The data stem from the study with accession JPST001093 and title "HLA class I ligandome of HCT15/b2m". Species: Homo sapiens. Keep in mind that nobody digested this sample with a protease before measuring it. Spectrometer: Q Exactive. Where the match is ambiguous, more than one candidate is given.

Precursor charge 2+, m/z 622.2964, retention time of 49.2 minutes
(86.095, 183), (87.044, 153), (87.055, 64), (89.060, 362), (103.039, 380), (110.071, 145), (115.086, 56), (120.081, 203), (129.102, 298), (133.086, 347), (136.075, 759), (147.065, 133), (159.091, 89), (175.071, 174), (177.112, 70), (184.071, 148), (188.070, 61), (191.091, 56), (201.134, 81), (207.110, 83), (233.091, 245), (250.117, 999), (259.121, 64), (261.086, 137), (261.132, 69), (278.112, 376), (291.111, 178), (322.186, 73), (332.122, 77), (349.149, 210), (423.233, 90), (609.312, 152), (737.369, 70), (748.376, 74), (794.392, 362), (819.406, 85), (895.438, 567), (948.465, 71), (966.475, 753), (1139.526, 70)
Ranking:
1) NYATGQWTRF (confidence 0.99)
Molecular formula: C57H78N16O16
Monoisotopic mass: 1242.5782 Da
Intensity explained: 59%
Bond coverage: 7 of 9
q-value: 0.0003
Species: Homo sapiens
Fragment matches: 87.055 -> a1+, 120.081 -> Imm-F, 136.075 -> Imm-Y, 159.091 -> Imm-W, 250.117 -> a2+, 261.086 -> b2-NH3+, 278.112 -> b2+, 322.186 -> y2+, 332.122 -> b3-NH3+, 349.149 -> b3+, 423.233 -> y3+, 609.312 -> y4+, 737.369 -> y5+, 794.392 -> y6+, 895.438 -> y7+, 948.465 -> y8-H2O+, 966.475 -> y8+